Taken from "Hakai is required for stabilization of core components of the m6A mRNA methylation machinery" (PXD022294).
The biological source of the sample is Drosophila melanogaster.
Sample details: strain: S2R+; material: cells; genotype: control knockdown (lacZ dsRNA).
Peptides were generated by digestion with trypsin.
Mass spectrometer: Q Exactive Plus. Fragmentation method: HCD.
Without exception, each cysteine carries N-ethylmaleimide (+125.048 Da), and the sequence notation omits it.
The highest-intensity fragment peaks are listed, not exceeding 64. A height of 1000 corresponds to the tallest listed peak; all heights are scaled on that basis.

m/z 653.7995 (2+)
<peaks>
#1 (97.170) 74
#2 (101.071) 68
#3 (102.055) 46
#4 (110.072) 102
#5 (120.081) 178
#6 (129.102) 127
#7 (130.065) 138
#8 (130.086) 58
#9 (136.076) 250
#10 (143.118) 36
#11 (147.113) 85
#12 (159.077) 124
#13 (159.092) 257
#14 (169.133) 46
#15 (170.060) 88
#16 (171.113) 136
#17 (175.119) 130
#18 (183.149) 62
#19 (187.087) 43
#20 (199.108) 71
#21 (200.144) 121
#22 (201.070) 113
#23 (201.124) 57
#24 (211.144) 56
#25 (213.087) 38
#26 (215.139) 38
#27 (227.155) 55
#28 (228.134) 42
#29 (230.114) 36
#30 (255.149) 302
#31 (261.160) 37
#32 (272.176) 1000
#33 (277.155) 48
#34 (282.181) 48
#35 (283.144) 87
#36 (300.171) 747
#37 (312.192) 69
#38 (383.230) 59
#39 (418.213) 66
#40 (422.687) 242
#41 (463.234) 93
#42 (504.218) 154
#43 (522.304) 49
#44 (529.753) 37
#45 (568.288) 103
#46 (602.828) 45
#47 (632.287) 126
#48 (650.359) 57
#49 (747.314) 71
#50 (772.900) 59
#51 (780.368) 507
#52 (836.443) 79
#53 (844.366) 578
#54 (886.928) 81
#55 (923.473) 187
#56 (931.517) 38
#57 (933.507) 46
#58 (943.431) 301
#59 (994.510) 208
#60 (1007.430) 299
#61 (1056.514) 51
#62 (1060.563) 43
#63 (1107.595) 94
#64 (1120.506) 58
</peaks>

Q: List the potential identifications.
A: WLYPDFYM(+15.99)R
Estimated confidence: 99%

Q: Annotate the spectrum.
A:
a2: 272.176
b2: 300.171
y6: 844.366
y6-CH4SO: 780.368
y7-CH4SO: 943.431
y7: 1007.430
imm W: 159.092
imm Y: 136.076
y6++: 422.687
imm F: 120.081
y7++: 504.218
y1: 175.119
y4: 632.287
y4-CH4SO: 568.288
b3: 463.234
y5: 747.314
y8: 1120.506
y8-CH4SO: 1056.514
int. LY: 277.155
int. PD: 213.087

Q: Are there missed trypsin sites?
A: Missed cleavages: none.

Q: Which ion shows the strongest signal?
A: m/z 272.176, ion a2, the first 2 residues (WL), charge 1+, minus CO.

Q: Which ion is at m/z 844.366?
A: m/z 844.366 = y6; the last 6 residues (PDFYMR), charge 1+.

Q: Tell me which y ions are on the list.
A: y1, y4, y5, y6, y7 and y8.